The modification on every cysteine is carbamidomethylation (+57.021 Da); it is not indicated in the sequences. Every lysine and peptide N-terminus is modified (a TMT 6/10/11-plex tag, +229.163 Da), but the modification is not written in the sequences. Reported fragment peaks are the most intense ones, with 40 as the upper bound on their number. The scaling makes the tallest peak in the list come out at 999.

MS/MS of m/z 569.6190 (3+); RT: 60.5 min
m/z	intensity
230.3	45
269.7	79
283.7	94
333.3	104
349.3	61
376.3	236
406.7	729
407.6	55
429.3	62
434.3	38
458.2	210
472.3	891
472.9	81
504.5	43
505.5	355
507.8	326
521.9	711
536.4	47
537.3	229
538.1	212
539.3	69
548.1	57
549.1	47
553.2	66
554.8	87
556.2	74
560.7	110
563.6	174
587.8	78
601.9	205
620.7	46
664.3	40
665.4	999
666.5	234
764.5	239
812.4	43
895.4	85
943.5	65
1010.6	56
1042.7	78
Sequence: QAHMDMVCEK
Assignment confidence: almost certain
Modifications: only the fixed ones
Formula: C65[13C]8H121N17[15N]2O21S3
Calculated mass: 1705.8356 Da
Mass error: -0.2 ppm
Precursor neutral mass: 1705.835 Da
Specificity: one end was not made by the enzyme
Order taken from the database: Q1-A2
Peak identities:
m/z 376.3: y1
m/z 505.5: y2
m/z 665.4: y3
m/z 333.3: y3++
m/z 764.5: y4
m/z 895.4: y5
m/z 1010.6: y6
m/z 429.3: b2
m/z 283.7: b3++
m/z 349.3: b4++
m/z 812.4: b5
m/z 406.7: b5++
m/z 943.5: b6
m/z 472.3: b6++
m/z 1042.7: b7
m/z 521.9: b7++
m/z 601.9: b8++

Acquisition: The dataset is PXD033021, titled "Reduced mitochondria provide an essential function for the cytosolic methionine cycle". In terms of species, the sample is from Paratrimastix pyriformis. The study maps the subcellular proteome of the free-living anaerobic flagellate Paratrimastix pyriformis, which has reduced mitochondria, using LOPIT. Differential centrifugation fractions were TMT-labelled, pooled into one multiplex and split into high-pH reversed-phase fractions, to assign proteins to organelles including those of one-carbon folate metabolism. Sample details: material: cells; tmt channels: differential centrifugation subcellular fractions (LOPIT). Protein cleavage by trypsin. Measured on Orbitrap Fusion (CID). The fragment scans are low resolution (about ±0.5 m/z).